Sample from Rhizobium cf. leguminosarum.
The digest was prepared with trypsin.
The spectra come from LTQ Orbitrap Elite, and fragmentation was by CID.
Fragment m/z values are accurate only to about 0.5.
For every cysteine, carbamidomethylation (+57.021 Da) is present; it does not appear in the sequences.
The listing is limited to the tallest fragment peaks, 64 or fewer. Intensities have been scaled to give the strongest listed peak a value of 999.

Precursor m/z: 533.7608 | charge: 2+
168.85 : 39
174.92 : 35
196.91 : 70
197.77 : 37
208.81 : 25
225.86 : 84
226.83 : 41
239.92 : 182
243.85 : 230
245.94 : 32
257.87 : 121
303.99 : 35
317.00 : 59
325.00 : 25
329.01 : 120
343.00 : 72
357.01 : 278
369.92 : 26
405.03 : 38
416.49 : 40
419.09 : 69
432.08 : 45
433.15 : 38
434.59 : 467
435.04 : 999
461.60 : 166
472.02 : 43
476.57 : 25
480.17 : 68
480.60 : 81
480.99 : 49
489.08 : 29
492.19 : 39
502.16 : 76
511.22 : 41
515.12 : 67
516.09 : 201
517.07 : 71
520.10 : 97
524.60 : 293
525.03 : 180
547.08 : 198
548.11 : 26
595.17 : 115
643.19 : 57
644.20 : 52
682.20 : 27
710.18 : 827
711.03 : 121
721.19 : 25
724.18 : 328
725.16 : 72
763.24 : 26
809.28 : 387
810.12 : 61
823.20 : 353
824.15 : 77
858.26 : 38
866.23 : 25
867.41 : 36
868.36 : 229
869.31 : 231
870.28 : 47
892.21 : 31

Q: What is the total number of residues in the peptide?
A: Length: 9 residues.

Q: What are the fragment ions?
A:
y1	174.92
y2	303.99
y3	432.08
y4	547.08
y5	710.18
y6	809.28
y6²⁺	405.03
y7²⁺	461.60
b3	257.87
b4	357.01
b5	520.10
b7	763.24
b8	892.21
b3-H2O	239.92
b5-H2O	502.16
prec-H2O²⁺	524.60
y4 isotope	548.11
y5 isotope	711.03
y6 isotope	810.12

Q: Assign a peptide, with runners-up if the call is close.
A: GSIVYDQER
Assignment confidence: 0.99

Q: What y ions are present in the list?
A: y1, y2, y3, y4, y5, y6 and y7.

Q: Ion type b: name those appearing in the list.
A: b3, b4, b5, b7 and b8.